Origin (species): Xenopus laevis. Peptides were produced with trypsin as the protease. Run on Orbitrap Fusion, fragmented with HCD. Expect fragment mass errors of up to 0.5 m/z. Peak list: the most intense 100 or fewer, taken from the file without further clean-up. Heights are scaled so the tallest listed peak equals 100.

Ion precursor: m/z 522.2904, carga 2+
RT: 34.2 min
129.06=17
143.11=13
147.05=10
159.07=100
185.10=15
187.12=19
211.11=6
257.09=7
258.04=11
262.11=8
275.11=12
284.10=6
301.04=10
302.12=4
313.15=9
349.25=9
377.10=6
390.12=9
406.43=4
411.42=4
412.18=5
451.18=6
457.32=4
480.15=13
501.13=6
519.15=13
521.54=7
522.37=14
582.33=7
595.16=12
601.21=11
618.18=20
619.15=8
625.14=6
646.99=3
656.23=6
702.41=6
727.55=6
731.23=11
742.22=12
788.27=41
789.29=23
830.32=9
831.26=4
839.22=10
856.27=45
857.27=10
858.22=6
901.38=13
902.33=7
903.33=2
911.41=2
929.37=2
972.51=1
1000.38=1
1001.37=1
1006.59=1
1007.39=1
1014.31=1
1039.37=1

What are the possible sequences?
AALGLVEDQK, probability 0.99

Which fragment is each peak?
788.27 [y7], 789.29 [y7 iso1], 618.18 [y5], 129.06 [y1-H2O], 519.15 [y4], 143.11 [b2], 901.38 [y8], 275.11 [y2], 731.23 [y6], 601.21 [y5-NH3], 258.04 [y2-NH3], 147.05 [y1], 390.12 [y3], 313.15 [b4], 619.15 [y5 iso1], 902.33 [y8 iso1], 257.09 [y2-H2O], 501.13 [y4-H2O], 451.18 [y8++]

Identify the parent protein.
DNA ligase 1 (lig1, P51892), residues 1010 to 1019 (other genes whose proteins hold it: 1).

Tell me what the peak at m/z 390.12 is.
The peak at m/z 390.12 belongs to y3, i.e. the last 3 residues (DQK), charge 1+.

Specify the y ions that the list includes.
y1, y2, y3, y4, y5, y6, y7 and y8.

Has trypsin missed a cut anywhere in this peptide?
It has none.